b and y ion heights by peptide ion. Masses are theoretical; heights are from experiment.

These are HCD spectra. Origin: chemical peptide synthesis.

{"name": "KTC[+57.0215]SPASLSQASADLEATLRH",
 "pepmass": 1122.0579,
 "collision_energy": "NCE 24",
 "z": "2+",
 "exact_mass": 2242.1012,
 "msms": [[156.077,10,"y1"],[312.178,9,"y2"],[477.213,26,"b4"],[526.310,9,"y4"],[597.347,24,"y5"],[645.302,9,"b6"],[645.311,9,"b13++"],[726.389,9,"y6"],[732.334,9,"b7"],[839.473,45,"y7"],[845.419,29,"b8"],[883.955,10,"y17++"],[932.451,8,"b9"],[1007.487,27,"y19++"],[1025.537,9,"y9"],[1044.523,100,"b20++"],[1058.010,72,"y20++"],[1060.509,9,"b10"],[1112.569,51,"y10"],[1131.546,13,"b11"],[1183.607,9,"y11"],[1311.665,10,"y12"],[1398.697,14,"y13"],[1404.642,22,"b14"]]}

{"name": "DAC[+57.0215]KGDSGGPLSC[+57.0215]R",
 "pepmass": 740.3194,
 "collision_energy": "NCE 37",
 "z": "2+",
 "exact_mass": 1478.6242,
 "msms": [[175.119,10,"y1"],[187.071,9,"b2"],[335.150,6,"y2"],[347.102,15,"b3"],[422.182,11,"y3"],[532.218,4,"b5"],[567.272,19,"y11++"],[632.318,11,"y5"],[647.287,7,"y12++"],[682.806,2,"y13++"],[689.340,10,"y6"],[746.361,21,"y7"],[833.393,58,"y8"],[848.320,2,"b9"],[948.420,21,"y9"],[1005.442,100,"y10"],[1133.537,21,"y11"],[1293.567,2,"y12"]]}

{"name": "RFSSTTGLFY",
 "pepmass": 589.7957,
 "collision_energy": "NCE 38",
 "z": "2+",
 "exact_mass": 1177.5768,
 "msms": [[182.081,49,"y1"],[329.150,35,"y2"],[391.209,2,"b3"],[478.241,3,"b4"],[579.289,3,"b5"],[680.336,3,"b6"],[737.358,100,"b7"],[850.442,78,"b8"],[997.510,11,"b9"]]}

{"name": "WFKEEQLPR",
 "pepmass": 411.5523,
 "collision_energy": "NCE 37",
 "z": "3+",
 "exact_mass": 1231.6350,
 "msms": [[136.589,5,"y2++"],[175.119,47,"y1"],[272.172,100,"y2"],[334.155,4,"b2"],[360.671,2,"b5++"],[385.256,31,"y3"],[386.203,1,"y6++"],[450.251,10,"y7++"],[513.314,30,"y4"],[523.785,1,"y8++"],[591.293,1,"b4"],[642.357,35,"y5"],[720.335,2,"b5"],[771.400,79,"y6"],[899.495,6,"y7"]]}

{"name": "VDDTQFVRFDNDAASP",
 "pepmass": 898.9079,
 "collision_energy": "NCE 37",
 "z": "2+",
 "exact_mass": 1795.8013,
 "msms": [[116.071,100,"y1"],[203.103,76,"y2"],[215.103,18,"b2"],[330.130,16,"b3"],[431.177,12,"b4"],[559.236,6,"b5"],[689.274,3,"y7"],[706.304,9,"b6"],[726.823,2,"b12++"],[762.342,2,"b13++"],[849.374,2,"y15++"],[961.474,9,"b8"],[992.443,6,"y9"],[1091.512,5,"y10"],[1108.542,2,"b9"],[1223.569,17,"b10"],[1337.612,4,"b11"],[1366.639,2,"y12"],[1452.639,30,"b12"],[1467.686,2,"y13"],[1523.676,7,"b13"],[1594.713,5,"b14"],[1681.745,2,"b15"]]}

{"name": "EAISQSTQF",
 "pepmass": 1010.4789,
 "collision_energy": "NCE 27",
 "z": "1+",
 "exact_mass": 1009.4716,
 "msms": [[201.087,64,"b2"],[294.145,64,"y2"],[314.171,73,"b3"],[395.193,33,"y3"],[401.203,45,"b4"],[482.225,46,"y4"],[529.262,100,"b5"],[610.283,63,"y5"],[616.294,73,"b6"],[697.315,76,"y6"],[717.341,25,"b7"],[810.399,26,"y7"],[845.400,58,"b8"]]}

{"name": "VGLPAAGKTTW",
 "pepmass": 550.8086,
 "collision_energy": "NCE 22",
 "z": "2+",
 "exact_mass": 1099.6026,
 "msms": [[157.097,1,"b2"],[205.097,3,"y1"],[270.181,11,"b3"],[306.145,1,"y2"],[367.234,1,"b4"],[416.222,100,"y8++"],[438.271,2,"b5"],[448.764,1,"b10++"],[472.764,8,"y9++"],[501.274,1,"y10++"],[509.308,3,"b6"],[535.287,1,"y4"],[566.330,1,"b7"],[592.309,4,"y5"],[663.346,4,"y6"],[694.425,1,"b8"],[734.383,3,"y7"],[795.472,1,"b9"],[831.436,33,"y8"],[896.520,3,"b10"],[944.520,1,"y9"],[1001.541,1,"y10"]]}

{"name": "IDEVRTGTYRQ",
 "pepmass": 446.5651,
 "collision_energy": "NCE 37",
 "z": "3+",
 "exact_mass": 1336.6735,
 "msms": [[147.076,8,"y1"],[229.118,6,"b2"],[303.178,2,"y2"],[358.161,1,"b3"],[441.233,4,"y7++"],[466.241,4,"y3"],[490.767,47,"y8++"],[518.259,3,"b9++"],[555.289,47,"y9++"],[567.289,4,"y4"],[612.802,100,"y10++"],[624.310,14,"y5"],[725.358,24,"y6"]]}

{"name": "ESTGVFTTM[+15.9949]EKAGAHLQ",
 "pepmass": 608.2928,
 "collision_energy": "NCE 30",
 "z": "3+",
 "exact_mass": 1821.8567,
 "msms": [[147.076,100,"y1"],[217.082,14,"b2"],[260.160,45,"y2"],[397.219,26,"y3"],[468.257,5,"y4"],[500.748,11,"y9++"],[525.278,21,"y5"],[551.271,29,"y10++"],[596.315,38,"y6"],[601.795,65,"y11++"],[675.330,42,"y12++"],[724.410,20,"y7"],[803.898,18,"y15++"],[1000.488,14,"y9"],[1101.536,15,"y10"],[1202.583,13,"y11"]]}

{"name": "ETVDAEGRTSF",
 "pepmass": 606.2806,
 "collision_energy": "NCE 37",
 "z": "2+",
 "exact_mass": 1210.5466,
 "msms": [[166.086,10,"y1"],[231.098,18,"b2"],[253.118,5,"y2"],[354.166,2,"y3"],[480.225,1,"b9++"],[510.267,3,"y4"],[567.289,61,"y5"],[696.331,46,"y6"],[767.368,76,"y7"],[858.395,1,"b8"],[882.395,100,"y8"],[981.464,32,"y9"],[1046.475,1,"b10"],[1082.511,2,"y10"]]}

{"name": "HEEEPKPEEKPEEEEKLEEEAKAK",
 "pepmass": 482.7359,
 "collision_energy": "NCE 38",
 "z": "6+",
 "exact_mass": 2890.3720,
 "msms": [[147.113,29,"y1"],[173.626,3,"y3++"],[209.145,23,"y4++"],[218.150,52,"y2"],[267.109,87,"b2"],[346.245,22,"y3"],[396.151,41,"b3"],[417.282,27,"y4"],[424.201,3,"b7++"],[459.251,4,"y8++"],[488.722,5,"b8++"],[525.194,100,"b4"],[546.325,16,"y5"],[553.243,5,"b9++"],[553.609,5,"y14+++"],[573.257,5,"b14+++"],[616.271,4,"b15+++"],[617.291,6,"b10++"],[622.247,11,"b5"],[652.341,3,"y11++"],[675.367,24,"y6"],[682.336,5,"y17+++"],[716.862,5,"y12++"],[750.342,10,"b6"],[781.383,5,"y13++"],[804.410,23,"y7"],[829.910,10,"y14++"],[859.381,3,"b14++"],[917.494,11,"y8"]]}

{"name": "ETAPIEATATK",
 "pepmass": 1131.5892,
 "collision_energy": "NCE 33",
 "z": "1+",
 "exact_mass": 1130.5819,
 "msms": [[147.113,7,"y1"],[231.098,3,"b2"],[248.160,21,"y2"],[302.135,15,"b3"],[319.198,19,"y3"],[399.187,10,"b4"],[420.245,59,"y4"],[491.282,66,"y5"],[512.271,35,"b5"],[620.325,52,"y6"],[641.314,18,"b6"],[712.351,16,"b7"],[733.409,4,"y7"],[813.399,11,"b8"],[830.462,100,"y8"],[884.436,8,"b9"],[901.499,23,"y9"],[985.484,3,"b10"],[1002.547,7,"y10"]]}